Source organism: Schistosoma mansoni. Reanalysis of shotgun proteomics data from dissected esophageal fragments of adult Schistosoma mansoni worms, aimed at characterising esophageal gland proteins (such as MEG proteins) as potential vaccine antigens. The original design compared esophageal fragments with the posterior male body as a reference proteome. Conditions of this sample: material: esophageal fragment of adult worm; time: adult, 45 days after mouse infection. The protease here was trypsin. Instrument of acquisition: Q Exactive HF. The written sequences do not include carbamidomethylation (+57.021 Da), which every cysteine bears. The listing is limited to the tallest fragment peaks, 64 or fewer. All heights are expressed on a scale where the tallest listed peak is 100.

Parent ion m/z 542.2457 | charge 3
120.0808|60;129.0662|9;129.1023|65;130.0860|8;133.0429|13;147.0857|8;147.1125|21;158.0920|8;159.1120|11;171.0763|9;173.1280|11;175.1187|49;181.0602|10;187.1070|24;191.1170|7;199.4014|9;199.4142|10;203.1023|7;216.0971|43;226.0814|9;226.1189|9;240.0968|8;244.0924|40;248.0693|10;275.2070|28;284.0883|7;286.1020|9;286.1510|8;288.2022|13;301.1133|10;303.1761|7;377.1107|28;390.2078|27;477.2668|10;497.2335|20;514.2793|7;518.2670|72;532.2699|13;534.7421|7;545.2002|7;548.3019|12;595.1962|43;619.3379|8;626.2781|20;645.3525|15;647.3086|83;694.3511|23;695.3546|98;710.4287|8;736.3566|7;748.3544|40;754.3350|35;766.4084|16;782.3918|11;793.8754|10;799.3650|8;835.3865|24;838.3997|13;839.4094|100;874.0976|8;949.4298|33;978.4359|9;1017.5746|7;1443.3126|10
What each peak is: {"immonium C(cam)": 133.0429, "y1-NH3": 158.0920, "a2": 159.1120, "y1": 175.1187, "b2": 187.1070, "y2-NH3": 286.1510, "y2": 303.1761, "int(SCE)": 377.1107, "y3": 390.2078, "y4": 518.2670, "b5-H2O": 545.2002, "y5": 647.3086, "y6": 748.3544, "y7": 835.3865, "y8": 949.4298}
Putative peptide: VSCESLNSTEQSQR
Probability: 0.99
Formula: C62H105N21O28S
Calculated monoisotopic mass: 1623.7159 Da
Precursor error: -0.4 ppm
Explained intensity: 32%
Backbone bonds with an ion: 9 of 13
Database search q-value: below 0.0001
Precursor neutral mass: 1623.715 Da